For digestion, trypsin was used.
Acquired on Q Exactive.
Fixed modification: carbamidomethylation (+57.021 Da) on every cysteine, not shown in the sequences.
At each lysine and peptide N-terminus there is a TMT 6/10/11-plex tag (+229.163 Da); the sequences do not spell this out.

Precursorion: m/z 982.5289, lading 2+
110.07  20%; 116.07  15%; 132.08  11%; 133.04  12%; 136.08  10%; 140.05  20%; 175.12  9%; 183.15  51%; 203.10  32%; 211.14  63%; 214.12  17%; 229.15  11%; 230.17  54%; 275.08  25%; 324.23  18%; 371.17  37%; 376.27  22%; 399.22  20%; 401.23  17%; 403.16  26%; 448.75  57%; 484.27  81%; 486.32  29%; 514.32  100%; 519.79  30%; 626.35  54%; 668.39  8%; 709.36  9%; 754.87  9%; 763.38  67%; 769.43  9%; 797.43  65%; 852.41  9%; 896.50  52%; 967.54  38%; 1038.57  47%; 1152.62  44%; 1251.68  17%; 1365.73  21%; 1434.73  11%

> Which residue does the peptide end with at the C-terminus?
Proline, written P.

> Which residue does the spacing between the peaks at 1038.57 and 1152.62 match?
Here the gap is 114.05, a match for asparagine (N) with its residue mass of 114.04.

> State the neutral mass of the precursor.
Result 1963.043 Da; calc: (m/z − 1.00728) × 2.

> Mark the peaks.
116.07  y1 +P
229.15  y2 +L
401.23  b2 +GN
514.32  b3 +I
668.39  b5 +PG
797.43  b6 +Q(+0.98)
896.50  b7 +V
967.54  b8 +A
1038.57  b9 +A
1152.62  b10 +N
1251.68  b11 +V
1365.73  b12 +N
211.14  y2-H2O
324.23  y3-H2O
486.32  a3
769.43  a6
371.17  int(CPL)
133.04  imm(C(cam))
230.17  tag ion

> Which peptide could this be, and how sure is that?
GNIPGQ(+0.98)VAANVNCPLLP - firm, 98%

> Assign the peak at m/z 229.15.
The peak at m/z 229.15 belongs to y2, i.e. the last 2 residues (LP), charge 1+.

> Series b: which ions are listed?
b2, b3, b5, b6, b7, b8, b9, b10, b11 and b12.